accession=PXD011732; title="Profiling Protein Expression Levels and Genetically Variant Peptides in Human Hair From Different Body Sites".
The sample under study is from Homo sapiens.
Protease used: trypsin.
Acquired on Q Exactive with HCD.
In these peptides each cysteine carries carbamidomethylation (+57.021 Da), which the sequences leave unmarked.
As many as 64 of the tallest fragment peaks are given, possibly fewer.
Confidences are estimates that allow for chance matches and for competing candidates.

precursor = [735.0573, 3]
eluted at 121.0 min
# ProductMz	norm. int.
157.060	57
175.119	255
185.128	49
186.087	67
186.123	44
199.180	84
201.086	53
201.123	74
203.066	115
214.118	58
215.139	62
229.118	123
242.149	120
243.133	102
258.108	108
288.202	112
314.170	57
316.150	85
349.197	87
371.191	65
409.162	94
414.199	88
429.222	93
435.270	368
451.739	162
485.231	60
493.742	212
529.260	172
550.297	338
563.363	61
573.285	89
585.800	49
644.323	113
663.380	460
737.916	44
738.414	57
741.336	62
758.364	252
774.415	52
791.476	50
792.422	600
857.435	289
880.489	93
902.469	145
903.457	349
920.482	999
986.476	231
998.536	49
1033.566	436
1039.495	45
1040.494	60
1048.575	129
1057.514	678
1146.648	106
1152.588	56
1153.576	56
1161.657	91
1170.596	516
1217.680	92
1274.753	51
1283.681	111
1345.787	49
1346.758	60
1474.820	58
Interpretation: KSDLEANVEALIQEIDFLR
How sure: firm
Elemental formula: C97H159N25O33
Theoretical neutral mass: 2202.1532 Da
Precursor error: -1.4 ppm
Bond coverage: 14 of 18
Neutral mass: 2202.150 Da
Residues the ladder does not order: K1-E5
Peak labels:
ion	m/z
y1	175.119
int(AL)	185.128
int(AN)	186.087
int(NV-CO)	186.123
int(EA)	201.086
int(DL-CO)	201.123
int(SD)	203.066
int(NV)	214.118
int(LE-CO)	215.139
int(DL)	229.118
int(IQ)	242.149
int(LE)	243.133
int(QE)	258.108
y2	288.202
int(LEA)	314.170
int(SDL)	316.150
int(IQE)	371.191
int(EANV)	414.199
b8^2	429.222
y3	435.270
y7-H2O^2	451.739
b9-NH3^2	485.231
b9^2	493.742
b10^2	529.260
y4	550.297
b5	573.285
b11^2	585.800
b6	644.323
y5	663.380
b7-NH3	741.336
b7	758.364
y6-H2O	774.415
y6	792.422
b8	857.435
y7-H2O	902.469
y7-NH3	903.457
y7	920.482
b9	986.476
y8	1033.566
b10-H2O	1039.495
b10-NH3	1040.494
b10	1057.514
y9	1146.648
b11-H2O	1152.588
b11-NH3	1153.576
b11	1170.596
y10	1217.680
b12	1283.681